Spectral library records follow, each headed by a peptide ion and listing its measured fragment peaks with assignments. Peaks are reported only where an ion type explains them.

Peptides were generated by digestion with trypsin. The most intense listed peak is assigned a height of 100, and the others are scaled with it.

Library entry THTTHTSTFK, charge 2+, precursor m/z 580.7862
110.074 16 immonium H
239.110 77 b2
294.178 24 y2
340.162 38 b3
423.201 16 b4-H2O
425.194 12 b8-H2O 2+
441.207 17 b4
571.790 24 prec-H2O 2+
821.428 44 y7
904.455 17 y8-H2O
905.430 8 y8-NH3
922.460 100 y8
996.458 12 b9-H2O
1059.512 14 y9
Conf.: confident, 99%

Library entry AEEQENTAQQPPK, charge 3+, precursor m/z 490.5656
173.091 51 a2
201.083 47 b2
244.163 32 y2
469.276 28 y4
484.557 23 prec-H2O 3+
597.329 100 y5
668.372 60 y6
769.418 42 y7
784.318 24 b7-H2O
802.319 53 b7
866.443 29 y8-NH3
Conf.: confident, 99%

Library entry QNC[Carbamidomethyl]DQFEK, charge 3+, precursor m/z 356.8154
84.045 17 immonium E-H2O
120.079 13 immonium F
129.102 13 y1-H2O
130.085 7 y1-NH3
147.111 22 y1
225.093 8 b2-H2O
226.078 19 b2-NH3
243.104 17 b2
258.141 100 y2-H2O
276.150 38 y2
325.143 5 y5-NH3 2+
385.126 6 b3-H2O
386.110 15 b3-NH3
403.134 23 b3
423.219 94 y3
500.151 20 b4-H2O
501.131 8 b4-NH3
518.162 21 b4
533.272 6 y4-H2O
534.255 47 y4-NH3
551.280 8 y4
618.221 3 a5
628.212 5 b5-H2O
646.226 10 b5
Conf.: confident, 99%